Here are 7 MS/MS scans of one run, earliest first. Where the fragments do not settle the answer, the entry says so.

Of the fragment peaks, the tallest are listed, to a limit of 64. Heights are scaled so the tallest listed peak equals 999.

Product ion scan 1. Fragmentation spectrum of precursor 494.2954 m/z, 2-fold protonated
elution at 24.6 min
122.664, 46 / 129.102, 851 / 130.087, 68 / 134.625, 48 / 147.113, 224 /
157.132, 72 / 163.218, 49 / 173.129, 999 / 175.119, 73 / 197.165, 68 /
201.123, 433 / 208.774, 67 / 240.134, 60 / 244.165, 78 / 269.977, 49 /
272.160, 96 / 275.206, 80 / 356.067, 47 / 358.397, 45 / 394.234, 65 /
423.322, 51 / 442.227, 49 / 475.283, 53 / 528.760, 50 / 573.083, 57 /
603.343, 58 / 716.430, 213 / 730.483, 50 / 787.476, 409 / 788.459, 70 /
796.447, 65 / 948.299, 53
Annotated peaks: a2 173.129 | y1-H2O 129.102 | b2 201.123 | y7 787.476 | y1 147.113 | y6 716.430 | b3 272.160 | y2 275.206 | a3 244.165 | y1-NH3 130.087 | y7 2+ 394.234 | y5 603.343 | y4 475.283 | internal-LQAE 442.227
Candidate: SLALQAEKK 0.99

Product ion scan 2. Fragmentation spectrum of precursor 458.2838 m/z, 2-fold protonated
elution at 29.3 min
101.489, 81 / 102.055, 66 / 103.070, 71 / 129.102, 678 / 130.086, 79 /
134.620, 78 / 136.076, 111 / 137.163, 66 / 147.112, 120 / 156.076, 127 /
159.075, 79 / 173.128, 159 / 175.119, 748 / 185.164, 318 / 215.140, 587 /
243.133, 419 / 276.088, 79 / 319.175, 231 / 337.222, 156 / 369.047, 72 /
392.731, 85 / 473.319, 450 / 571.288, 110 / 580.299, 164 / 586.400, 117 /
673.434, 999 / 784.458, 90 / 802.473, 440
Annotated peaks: y6 673.434 | y1 175.119 | a2 215.140 | y4 473.319 | y7 802.473 | b2 243.133 | y6 2+ 337.222 | y5 586.400 | y7-H2O 784.458 | E immonium 102.055
Candidate: IESIGLKR 0.98

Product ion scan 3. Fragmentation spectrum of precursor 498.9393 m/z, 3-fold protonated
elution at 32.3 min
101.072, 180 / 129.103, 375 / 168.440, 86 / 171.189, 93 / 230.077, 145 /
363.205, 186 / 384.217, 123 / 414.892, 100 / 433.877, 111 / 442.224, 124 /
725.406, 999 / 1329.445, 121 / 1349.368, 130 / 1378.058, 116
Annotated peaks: b6 725.406 | b2 2+ 129.103 | b6 2+ 363.205
Candidate: KKHMISM(ox)HPITR 0.35 / KKHM(ox)ISMHPITR 0.25 / something else 0.40
Positional isomers that this scan does not fully resolve.

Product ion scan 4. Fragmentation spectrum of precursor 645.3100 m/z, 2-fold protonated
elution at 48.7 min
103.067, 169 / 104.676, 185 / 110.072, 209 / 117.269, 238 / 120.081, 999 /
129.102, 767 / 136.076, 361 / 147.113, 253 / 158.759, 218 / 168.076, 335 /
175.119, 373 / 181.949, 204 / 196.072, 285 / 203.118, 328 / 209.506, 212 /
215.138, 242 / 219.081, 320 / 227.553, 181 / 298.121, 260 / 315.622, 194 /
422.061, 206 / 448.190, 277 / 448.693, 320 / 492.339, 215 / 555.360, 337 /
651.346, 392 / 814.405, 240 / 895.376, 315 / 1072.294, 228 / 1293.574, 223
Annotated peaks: no assignments
Candidate: no reliable match

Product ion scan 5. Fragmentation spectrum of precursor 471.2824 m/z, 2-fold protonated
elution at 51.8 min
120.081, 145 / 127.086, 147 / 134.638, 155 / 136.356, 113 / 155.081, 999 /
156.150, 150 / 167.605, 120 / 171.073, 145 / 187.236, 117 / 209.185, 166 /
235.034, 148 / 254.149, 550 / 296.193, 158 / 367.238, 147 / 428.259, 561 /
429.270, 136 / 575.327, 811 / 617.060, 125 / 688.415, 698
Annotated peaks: y5 575.327 | y6 688.415 | b3 254.149 | b4 367.238
Candidate: VPGLAKNSR 0.35 / something else 0.65

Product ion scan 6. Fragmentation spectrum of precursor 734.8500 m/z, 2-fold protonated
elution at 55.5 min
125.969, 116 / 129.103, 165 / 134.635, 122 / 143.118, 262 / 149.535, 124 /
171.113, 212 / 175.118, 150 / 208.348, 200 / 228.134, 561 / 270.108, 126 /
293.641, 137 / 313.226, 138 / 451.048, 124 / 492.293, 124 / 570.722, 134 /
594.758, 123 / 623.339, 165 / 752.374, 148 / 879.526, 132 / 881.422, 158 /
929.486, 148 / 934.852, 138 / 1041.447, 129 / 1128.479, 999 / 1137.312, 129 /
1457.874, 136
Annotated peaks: y9 1128.479 | b3 228.134 | a2 143.118 | b2 171.113 | y5 623.339 | y7 881.422 | y1 175.118 | y6 752.374 | y8 1041.447 | y4 492.293
Candidate: VAGLSC(cam)EEMGFLR 0.99

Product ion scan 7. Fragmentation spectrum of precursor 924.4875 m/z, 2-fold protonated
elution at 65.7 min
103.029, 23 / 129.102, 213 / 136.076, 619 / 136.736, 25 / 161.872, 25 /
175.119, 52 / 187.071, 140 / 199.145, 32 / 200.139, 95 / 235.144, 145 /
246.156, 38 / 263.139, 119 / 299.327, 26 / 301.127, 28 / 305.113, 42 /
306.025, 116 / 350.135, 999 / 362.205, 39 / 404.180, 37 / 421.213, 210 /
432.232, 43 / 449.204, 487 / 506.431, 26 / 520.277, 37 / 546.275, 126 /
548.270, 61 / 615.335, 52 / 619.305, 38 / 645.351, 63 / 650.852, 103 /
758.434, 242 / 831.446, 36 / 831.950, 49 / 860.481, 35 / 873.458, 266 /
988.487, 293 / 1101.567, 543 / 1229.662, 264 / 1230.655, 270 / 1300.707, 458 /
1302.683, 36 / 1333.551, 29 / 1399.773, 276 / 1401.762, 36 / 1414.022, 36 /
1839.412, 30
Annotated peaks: b3 350.135 | Y immonium 136.076 | y9 1101.567 | b4 449.204 | y11 1300.707 | y8 988.487 | y12 1399.773 | y10 iso1 1230.655 | y7 873.458 | y10 1229.662 | y6 758.434 | internal-YV-CO 235.144 | b2 187.071 | y4 546.275 | internal-YV 263.139 | y11 2+ 650.852 | internal-AK 200.139 | y5 645.351 | b5 548.270 | y10 2+ 615.335 | y1 175.119 | y14 2+ iso1 831.950 | y3 432.232 | internal-YVV 362.205 | b6 619.305 | y2 246.156 | a5 520.277 | b12 1302.683 | y14 2+ 831.446 | b8 860.481 | internal-VV 199.145 | internal-NW 301.127
Candidate: GEYVVAKLDDLVNWAR 0.99

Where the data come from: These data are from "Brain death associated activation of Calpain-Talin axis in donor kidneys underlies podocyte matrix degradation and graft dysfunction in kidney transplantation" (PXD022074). Sample from Homo sapiens. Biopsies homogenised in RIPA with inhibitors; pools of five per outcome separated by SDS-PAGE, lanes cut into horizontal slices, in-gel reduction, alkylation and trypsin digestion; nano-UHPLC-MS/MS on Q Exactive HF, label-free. Sample details: run type: fraction series; material: kidney cortex biopsy, pooled; fraction: gel slice 21. Protease used: trypsin. Measurements were performed with Q Exactive HF as the instrument.